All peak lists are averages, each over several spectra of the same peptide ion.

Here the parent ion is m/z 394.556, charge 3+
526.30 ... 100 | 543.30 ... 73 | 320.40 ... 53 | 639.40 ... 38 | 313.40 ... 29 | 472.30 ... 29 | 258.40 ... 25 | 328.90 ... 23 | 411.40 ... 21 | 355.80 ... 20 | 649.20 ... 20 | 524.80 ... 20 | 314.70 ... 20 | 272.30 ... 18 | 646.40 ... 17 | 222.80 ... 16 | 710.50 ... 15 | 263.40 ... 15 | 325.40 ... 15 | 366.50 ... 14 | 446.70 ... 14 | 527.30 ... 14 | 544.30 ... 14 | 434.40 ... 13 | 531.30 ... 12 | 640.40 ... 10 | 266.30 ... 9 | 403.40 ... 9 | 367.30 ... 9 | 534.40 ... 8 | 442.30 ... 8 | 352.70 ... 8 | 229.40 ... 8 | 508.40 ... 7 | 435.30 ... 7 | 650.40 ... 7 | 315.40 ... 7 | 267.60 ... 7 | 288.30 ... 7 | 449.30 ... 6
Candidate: TRTIAIDYTK, very strong
Modifications: none | Chemical formula: C52H88N14O17 | Calculated mass: 1180.6452 Da | Cleavages seen: 5 of 9 | Residues the ladder does not order: T1-R2, T3-I4, Y8-K10
Fragment ions: 258.40 b2, 272.30 b5^2+, 320.40 y5^2+, 328.90 b6^2+, 355.80 y6^2+, 411.40 y3, 472.30 b4, 508.40 y4-H2O, 526.30 y4, 527.30 y4 isotope, 543.30 b5, 544.30 b5 isotope, 639.40 y5, 640.40 y5 isotope, 710.50 y6

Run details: Source organism: Schizosaccharomyces pombe. The fragments were produced by CID. Fragment m/z values are accurate only to about 0.5.